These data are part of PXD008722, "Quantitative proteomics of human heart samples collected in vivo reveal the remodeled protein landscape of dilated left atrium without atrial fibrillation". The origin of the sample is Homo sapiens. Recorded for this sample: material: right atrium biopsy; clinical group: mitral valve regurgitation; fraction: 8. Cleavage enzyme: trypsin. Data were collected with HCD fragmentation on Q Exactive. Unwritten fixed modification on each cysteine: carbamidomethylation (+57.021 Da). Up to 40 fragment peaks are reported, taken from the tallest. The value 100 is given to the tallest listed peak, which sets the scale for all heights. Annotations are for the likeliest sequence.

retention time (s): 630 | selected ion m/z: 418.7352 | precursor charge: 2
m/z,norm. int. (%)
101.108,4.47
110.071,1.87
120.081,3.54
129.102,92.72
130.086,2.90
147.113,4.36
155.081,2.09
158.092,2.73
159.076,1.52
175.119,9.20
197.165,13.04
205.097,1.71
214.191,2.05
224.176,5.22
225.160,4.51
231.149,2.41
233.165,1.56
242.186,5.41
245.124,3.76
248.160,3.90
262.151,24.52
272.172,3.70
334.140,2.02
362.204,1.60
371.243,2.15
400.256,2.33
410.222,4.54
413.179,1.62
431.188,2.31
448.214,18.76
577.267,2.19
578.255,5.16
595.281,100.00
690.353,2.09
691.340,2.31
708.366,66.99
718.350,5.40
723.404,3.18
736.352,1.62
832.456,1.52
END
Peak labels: 595.281 (y5); 708.366 (y6); 262.151 (y2); 448.214 (y4); 175.119 (y1); 242.186 (b2); 224.176 (b2-H2O); 578.255 (y5-NH3); 410.222 (prec-NH3(2+)); 225.160 (b2-NH3); 101.108 (a1); 245.124 (y2-NH3); 120.081 (immonium F); 158.092 (y1-NH3); 431.188 (y4-NH3); 691.340 (y6-NH3); 577.267 (y5-H2O); 371.243 (b3-H2O); 690.353 (y6-H2O); 214.191 (a2); 334.140 (internal-FGE); 205.097 (internal-FG)
Candidate sequences:
- KLFGESR (0.99)
Molecular formula: C37H61N11O11; Calculated mass: 835.4552 Da; Matched intensity: 65%; Protein: Laminin subunit alpha-2 (LAMA2, P24043); Species: Homo sapiens; Order not shown by the fragments: G4-E5